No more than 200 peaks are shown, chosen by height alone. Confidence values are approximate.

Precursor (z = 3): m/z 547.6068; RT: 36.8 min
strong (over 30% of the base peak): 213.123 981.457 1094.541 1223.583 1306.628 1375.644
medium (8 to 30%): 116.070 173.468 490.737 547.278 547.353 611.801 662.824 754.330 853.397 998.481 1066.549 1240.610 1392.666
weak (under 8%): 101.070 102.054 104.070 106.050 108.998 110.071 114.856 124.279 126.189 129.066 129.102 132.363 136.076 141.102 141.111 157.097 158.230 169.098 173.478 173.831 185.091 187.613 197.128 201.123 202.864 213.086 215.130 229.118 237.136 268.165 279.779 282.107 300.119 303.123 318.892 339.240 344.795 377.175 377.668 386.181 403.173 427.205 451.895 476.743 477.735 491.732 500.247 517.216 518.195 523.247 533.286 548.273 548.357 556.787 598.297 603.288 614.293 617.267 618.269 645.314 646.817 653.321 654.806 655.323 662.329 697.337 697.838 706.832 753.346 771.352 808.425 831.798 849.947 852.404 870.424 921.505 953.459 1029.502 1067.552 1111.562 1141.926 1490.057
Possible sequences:
1) QGPHDVHVQIETSPP | 0.99
Modifications: none
Bonds covered: 7 of 14
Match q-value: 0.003
Taxon: Homo sapiens
Measured neutral mass: 1639.799 Da
Residues whose order the peaks leave open: Q1-H7, T12-S13
Annotated peaks:
| m/z | ion |
|---|---|
| 116.070 | y_1 |
| 213.123 | y_2 |
| 771.352 | b_7 |
| 386.181 | b_7²⁺ |
| 870.424 | b_8 |
| 998.481 | b_9 |
| 1111.562 | b_10 |
| 1240.610 | b_11 |
| 403.173 | b_4-NH3 |
| 517.216 | b_5-H2O |
| 518.195 | b_5-NH3 |
| 617.267 | b_6-NH3 |
| 753.346 | b_7-H2O |
| 754.330 | b_7-NH3 |
| 377.175 | b_7-H2O²⁺ |
| 377.668 | b_7-NH3²⁺ |
| 852.404 | b_8-H2O |
| 853.397 | b_8-NH3 |
| 427.205 | b_8-NH3²⁺ |
| 981.457 | b_9-NH3 |
| 490.737 | b_9-H2O²⁺ |
| 1094.541 | b_10-NH3 |
| 1223.583 | b_11-NH3 |
| 611.801 | b_11-H2O²⁺ |
| 662.329 | b_12-H2O²⁺ |
| 662.824 | b_12-NH3²⁺ |
| 101.070 | a_1 |
| 157.097 | internal SP-CO |
| 185.091 | internal SP |
| 237.136 | internal VH |
| 102.054 | E immonium |
| 110.071 | H immonium |
| 618.269 | b_6-NH3 M+1 |

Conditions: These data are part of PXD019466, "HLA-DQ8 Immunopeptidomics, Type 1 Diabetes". Organism: Homo sapiens. Sample conditions: material: B lymphoblastoid cells (EBV-transformed), HLA-DQ8 immunopurified peptides; extract: anti-HLA-DQ immunoaffinity, acid elution. The peptides were measured without protease digestion. Source instrument: Orbitrap Fusion.